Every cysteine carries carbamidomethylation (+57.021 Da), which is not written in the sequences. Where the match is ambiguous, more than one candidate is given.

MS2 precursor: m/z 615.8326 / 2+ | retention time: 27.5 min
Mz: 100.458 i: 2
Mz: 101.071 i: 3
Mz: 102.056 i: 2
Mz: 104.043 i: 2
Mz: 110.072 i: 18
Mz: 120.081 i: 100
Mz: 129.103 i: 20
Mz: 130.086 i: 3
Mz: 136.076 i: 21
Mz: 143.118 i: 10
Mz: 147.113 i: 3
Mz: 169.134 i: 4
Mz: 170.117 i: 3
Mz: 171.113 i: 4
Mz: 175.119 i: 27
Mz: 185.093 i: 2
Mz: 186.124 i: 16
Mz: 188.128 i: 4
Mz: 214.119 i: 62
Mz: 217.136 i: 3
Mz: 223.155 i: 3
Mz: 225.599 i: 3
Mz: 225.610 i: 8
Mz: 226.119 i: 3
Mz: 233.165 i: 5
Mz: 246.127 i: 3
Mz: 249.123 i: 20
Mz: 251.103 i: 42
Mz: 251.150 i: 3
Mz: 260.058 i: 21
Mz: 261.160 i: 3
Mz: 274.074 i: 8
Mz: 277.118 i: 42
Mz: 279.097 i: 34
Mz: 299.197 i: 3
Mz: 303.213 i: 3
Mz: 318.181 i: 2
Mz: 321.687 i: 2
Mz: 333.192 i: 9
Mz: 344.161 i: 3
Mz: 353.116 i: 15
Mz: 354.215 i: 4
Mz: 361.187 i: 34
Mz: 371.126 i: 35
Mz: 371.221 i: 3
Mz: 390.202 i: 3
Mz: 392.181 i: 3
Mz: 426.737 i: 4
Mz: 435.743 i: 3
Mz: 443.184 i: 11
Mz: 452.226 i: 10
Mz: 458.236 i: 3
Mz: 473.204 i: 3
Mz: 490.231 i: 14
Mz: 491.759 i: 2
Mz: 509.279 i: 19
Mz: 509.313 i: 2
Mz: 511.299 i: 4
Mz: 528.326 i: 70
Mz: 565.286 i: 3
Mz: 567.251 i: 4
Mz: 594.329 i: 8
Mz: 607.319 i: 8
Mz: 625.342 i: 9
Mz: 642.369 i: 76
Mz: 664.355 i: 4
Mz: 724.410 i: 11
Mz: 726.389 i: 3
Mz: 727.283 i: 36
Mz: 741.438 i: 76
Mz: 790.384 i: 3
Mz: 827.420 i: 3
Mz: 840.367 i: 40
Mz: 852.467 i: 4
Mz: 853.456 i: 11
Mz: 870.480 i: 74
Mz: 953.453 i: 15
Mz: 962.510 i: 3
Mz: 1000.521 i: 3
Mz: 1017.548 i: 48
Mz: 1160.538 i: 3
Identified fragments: 175.119: y1, 303.213: y2, 528.326: y4, 642.369: y5, 321.687: y5++, 741.438: y6, 371.221: y6++, 870.480: y7, 435.743: y7++, 1017.548: y8, 509.279: y8++, 214.119: b2, 361.187: b3, 490.231: b4, 511.299: y4-NH3, 625.342: y5-NH3, 724.410: y6-NH3, 852.467: y7-H2O, 853.456: y7-NH3, 426.737: y7-H2O++, 1000.521: y8-NH3, 186.124: a2, 333.192: a3, 607.319: p-NH3++, 226.119: int(PQ), 233.165: int(LF-CO), 249.123: int(FE-CO), 261.160: int(LF), 277.118: int(FE), 354.215: int(PQK), 390.202: int(LFE), 101.071: immonium Q, 102.056: immonium E, 120.081: immonium F
First choice: [Carbamyl]-GLFEVNPQKR
Probability correct: 0.75

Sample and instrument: The sample was taken from Mus musculus. Sample conditions: strain: NIH3T3; material: cell lysate; extract: biotinylated 20(S)-hydroxycholesterol probe pulldown. The digestion used trypsin. Method used for fragmentation: HCD.